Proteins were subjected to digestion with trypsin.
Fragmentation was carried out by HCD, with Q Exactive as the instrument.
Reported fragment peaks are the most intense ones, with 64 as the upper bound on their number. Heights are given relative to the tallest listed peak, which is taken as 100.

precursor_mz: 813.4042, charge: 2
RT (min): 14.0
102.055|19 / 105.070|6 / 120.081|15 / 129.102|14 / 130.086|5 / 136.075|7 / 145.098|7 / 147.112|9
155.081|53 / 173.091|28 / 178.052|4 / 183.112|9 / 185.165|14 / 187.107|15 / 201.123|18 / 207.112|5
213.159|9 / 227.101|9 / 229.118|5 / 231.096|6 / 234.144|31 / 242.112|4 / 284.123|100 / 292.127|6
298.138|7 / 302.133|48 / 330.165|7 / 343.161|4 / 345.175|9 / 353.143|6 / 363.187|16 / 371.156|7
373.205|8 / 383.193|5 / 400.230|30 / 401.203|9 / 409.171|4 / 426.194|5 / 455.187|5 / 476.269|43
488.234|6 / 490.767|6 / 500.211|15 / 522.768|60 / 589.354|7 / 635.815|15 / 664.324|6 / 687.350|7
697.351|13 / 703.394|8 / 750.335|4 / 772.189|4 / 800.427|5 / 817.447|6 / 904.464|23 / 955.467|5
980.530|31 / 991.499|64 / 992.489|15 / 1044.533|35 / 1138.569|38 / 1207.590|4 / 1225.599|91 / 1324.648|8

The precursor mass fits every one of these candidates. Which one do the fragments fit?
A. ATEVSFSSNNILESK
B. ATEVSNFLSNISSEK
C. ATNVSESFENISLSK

The answer is A. Matched b and y ions stand at 15 for A, 8 for B and 3 for C.

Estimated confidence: 0.99
Fragment annotation: 102.055 -> immonium E | 120.081 -> immonium F | 129.102 -> y1-H2O+ | 130.086 -> y1-NH3+ | 145.098 -> a2+ | 147.112 -> y1+ | 155.081 -> b2-H2O+ | 173.091 -> b2+ | 187.107 -> int. VS | 201.123 -> int. EV-CO | 229.118 -> int. EV | 231.096 -> int. TE | 234.144 -> y2+ | 284.123 -> b3-H2O+ | 302.133 -> b3+ | 330.165 -> int. TEV | 345.175 -> y3-H2O+ | 363.187 -> y3+ | 373.205 -> a4+ | 383.193 -> b4-H2O+ | 401.203 -> b4+ | 409.171 -> int. SFSS | 476.269 -> y4+ | 488.234 -> b5+ | 589.354 -> y5+ | 703.394 -> y6+ | 817.447 -> y7+ | 904.464 -> y8+ | 991.499 -> y9+ | 1138.569 -> y10+ | 1207.590 -> y11-H2O+ | 1225.599 -> y11+